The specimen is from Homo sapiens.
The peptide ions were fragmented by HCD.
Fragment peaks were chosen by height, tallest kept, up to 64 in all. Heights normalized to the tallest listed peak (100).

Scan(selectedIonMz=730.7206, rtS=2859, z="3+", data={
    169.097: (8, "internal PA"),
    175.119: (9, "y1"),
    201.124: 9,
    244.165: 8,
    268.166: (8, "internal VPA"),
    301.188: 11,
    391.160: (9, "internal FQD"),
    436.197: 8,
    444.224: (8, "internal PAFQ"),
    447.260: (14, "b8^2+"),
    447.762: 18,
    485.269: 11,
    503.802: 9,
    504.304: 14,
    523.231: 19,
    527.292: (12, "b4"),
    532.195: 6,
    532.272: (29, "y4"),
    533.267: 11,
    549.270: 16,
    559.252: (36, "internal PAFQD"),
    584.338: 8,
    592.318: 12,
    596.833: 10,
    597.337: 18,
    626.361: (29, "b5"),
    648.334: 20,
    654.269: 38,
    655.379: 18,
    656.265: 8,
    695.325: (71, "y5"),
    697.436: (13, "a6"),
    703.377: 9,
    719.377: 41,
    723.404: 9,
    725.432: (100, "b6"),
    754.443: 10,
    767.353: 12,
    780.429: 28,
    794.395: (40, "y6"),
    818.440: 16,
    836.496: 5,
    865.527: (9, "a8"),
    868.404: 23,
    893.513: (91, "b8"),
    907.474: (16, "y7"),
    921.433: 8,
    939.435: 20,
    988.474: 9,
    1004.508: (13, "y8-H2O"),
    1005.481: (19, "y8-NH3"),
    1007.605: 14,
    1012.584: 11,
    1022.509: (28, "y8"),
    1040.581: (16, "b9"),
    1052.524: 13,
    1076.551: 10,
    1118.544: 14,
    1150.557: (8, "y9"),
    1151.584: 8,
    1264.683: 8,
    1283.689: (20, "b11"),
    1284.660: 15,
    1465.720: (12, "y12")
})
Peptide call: RLEQVVPAFQDLVYGWNR
How sure: 0.99
Mass error: +0.8 ppm
Matched intensity: 53%
Bond coverage: 11 of 17
Observed mass: 2189.140 Da
Residues the ladder does not order: R1-Q4, P7-A8, G15-N17